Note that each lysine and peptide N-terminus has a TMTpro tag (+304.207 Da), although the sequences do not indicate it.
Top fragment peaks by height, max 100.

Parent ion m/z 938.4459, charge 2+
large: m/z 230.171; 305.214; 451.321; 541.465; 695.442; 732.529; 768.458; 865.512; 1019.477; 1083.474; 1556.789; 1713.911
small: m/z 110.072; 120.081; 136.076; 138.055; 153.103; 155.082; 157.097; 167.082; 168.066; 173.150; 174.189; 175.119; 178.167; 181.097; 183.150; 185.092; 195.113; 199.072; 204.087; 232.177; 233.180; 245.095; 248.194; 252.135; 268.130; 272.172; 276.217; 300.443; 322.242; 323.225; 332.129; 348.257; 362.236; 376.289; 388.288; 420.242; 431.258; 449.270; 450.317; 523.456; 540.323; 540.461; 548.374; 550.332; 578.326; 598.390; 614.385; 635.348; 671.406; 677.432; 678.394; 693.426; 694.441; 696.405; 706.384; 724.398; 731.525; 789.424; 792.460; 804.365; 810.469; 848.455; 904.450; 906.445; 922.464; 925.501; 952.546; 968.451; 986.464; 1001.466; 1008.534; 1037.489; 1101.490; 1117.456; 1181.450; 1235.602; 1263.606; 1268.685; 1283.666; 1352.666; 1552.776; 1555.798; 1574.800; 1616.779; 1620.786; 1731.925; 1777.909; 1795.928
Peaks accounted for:
m/z 695.44: y3
m/z 451.32: y1
m/z 305.21: cleaved tag
m/z 1083.47: b8-H3PO4
m/z 810.47: y4
m/z 431.26: b2-H3PO4
m/z 362.24: b1
m/z 578.33: b3-H3PO4
m/z 706.38: b5-H3PO4
m/z 635.35: b4-H3PO4
m/z 1117.46: b8-CH4SO
m/z 598.39: y2
m/z 120.08: Imm-F
m/z 1008.53: y6-CH4SO
m/z 925.50: y5
m/z 968.45: b7-H3PO4
m/z 677.43: y3-H2O
m/z 804.37: b5
m/z 1283.67: y9-CH4SO
m/z 1181.45: b8
m/z 792.46: y4-H2O
m/z 906.45: parent-CH4SO++
Candidates, best first:
1) GS[+79.9663]FGAM[+15.9949]DDPFK (confidence 0.99)
Modified residues: phosphorylation on S2 and oxidation on M6; Molecular formula: C68[13C]14H125N14[15N]4O27PS; Theoretical neutral mass: 1874.8771 Da; Error: +0.1 ppm; Backbone bonds with an ion: 7 of 10; From protein: Epidermal growth factor receptor substrate 15-like 1 (EPS15L1, Q9UBC2); Measured neutral mass: 1874.877 Da; Order not shown by the fragments: S2-A5

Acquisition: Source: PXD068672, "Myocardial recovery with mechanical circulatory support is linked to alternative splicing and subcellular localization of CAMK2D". organism=Homo sapiens. Conditions of this sample: material: left ventricular myocardium. Cleavage enzyme: trypsin. The peptides were measured on Q Exactive HF-X. Where isotope peaks gave a fragment's charge, it was converted to its singly charged m/z.